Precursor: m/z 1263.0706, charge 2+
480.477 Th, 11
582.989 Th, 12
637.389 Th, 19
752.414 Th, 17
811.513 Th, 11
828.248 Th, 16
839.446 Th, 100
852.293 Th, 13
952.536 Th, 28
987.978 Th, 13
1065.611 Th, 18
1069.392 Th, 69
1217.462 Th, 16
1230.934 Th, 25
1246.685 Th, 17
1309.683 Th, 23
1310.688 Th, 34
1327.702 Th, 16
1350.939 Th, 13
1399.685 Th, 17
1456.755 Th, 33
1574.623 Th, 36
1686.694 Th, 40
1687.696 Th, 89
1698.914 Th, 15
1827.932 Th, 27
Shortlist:
  [Acetyl]-M[Oxidation]NES[Phospho]VEQLFDELISDFNK[TMT6plex] (probable, 90%)
Mods: acetylation on the N-terminus, oxidation on M1, phosphorylation on S4 and a TMT 6/10/11-plex tag on K18 | Chemical formula: C104[13C]4H167N23[15N]O41PS | Mass error: -0.7 ppm | Protein's organism: Plasmodium falciparum | Precursor neutral mass: 2524.127 Da | Order taken from the database: M1-E6, Q7-L8, D10-E11, F16-K18
Matched peaks:
480.477 Th, 11 "unknown"
582.989 Th, 12 "unknown"
637.389 Th, 19 "y3"
752.414 Th, 17 "y4"
811.513 Th, 11 "unknown"
828.248 Th, 16 "b6"
839.446 Th, 100 "y5"
852.293 Th, 13 "unknown"
952.536 Th, 28 "y6"
987.978 Th, 13 "unknown"
1065.611 Th, 18 "y7"
1069.392 Th, 69 "b8"
1217.462 Th, 16 "unknown"
1230.934 Th, 25 "unknown"
1246.685 Th, 17 "unknown"
1309.683 Th, 23 "y9"
1310.688 Th, 34 "y9 isotope"
1327.702 Th, 16 "unknown"
1350.939 Th, 13 "unknown"
1399.685 Th, 17 "unknown"
1456.755 Th, 33 "y10"
1574.623 Th, 36 "unknown"
1686.694 Th, 40 "b13"
1687.696 Th, 89 "unknown"
1698.914 Th, 15 "unknown"
1827.932 Th, 27 "unknown"

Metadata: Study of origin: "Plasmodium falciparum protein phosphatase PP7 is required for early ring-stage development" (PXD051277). Sample organism: Plasmodium falciparum 3D7. Sample conditions: strain: 3D7 DiCre PP7-HA:loxP; material: schizonts (saponin-lysed parasite pellet); medium: RPMI 1640 with Albumax II in human erythrocytes; extract: SMOAC phosphopeptide enrichment, basic reversed-phase fractionation; tmt channels: vehicle (DMSO) vs rapamycin-induced PP7 disruption, 5 each; fraction: fraction 4. The enzyme used for digestion was trypsin. Instrument and fragmentation method: Orbitrap Eclipse, CID.